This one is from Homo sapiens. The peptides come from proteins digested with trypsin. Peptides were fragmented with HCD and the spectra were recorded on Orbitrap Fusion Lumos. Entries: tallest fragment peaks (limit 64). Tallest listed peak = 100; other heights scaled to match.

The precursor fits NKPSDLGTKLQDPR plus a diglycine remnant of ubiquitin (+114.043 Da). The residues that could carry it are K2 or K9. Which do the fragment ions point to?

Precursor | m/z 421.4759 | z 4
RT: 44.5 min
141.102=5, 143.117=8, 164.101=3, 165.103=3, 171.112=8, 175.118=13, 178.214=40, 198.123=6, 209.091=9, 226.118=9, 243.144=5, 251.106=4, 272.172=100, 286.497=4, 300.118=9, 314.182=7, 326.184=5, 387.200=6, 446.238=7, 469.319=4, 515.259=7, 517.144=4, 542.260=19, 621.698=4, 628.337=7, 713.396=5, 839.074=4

The position is K9, as in NKPSDLGTK[GG]LQDPR. The ion evidence from b2 at 243.144 and b5 at 542.260 matches a modified K9 and not a modification on K2.

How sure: 99%
Identified fragments:
272.172  y2
542.260  b5
175.118  y1
226.118  b2-NH3
300.118  PSD internal
143.117  LG-CO internal
171.112  LG internal
628.337  y5
515.259  y4
387.200  y3
243.144  b2